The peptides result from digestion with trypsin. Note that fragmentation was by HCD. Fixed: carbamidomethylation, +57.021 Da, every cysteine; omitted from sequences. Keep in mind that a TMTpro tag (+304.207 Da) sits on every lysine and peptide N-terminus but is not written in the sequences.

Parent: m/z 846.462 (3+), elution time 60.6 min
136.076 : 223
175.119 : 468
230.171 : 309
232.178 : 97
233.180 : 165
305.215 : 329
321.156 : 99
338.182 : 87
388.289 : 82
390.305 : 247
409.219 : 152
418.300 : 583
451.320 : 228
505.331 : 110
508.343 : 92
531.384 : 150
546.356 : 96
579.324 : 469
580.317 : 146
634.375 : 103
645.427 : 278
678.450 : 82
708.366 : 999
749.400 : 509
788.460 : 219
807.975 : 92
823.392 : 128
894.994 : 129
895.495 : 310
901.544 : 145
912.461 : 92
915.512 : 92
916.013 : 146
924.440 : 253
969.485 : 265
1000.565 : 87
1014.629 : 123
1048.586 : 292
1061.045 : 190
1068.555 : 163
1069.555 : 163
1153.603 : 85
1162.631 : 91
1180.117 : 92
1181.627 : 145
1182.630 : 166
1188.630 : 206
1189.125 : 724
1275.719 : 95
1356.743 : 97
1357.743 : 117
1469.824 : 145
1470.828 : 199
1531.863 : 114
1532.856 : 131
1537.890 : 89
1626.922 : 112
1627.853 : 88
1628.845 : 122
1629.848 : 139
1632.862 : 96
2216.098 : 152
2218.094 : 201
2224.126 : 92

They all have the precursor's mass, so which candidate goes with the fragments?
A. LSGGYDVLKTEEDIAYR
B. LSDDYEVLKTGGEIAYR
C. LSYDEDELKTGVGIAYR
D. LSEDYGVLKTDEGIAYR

D, sequence LSEDYGVLKTDEGIAYR.

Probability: 0.99
Interpreted peaks: Imm-Y (136.076), y1 (175.119), tag ion (305.215), y2-NH3 (321.156), y2 (338.182), a1 (390.305), y3 (409.219), b1 (418.300), b2 (505.331), y5 (579.324), b3 (634.375), y6 (708.366), b4 (749.400), y7 (823.392), y13^2+ (894.994), b5 (912.461), b11^2+ (915.512), b11^2+ iso1 (916.013), y8 (924.440), b6 (969.485), b7 (1068.555), b7 iso1 (1069.555), b8 (1181.627), b8 iso1 (1182.630), y9 (1356.743), y9 iso1 (1357.743), y10 (1469.824), y10 iso1 (1470.828)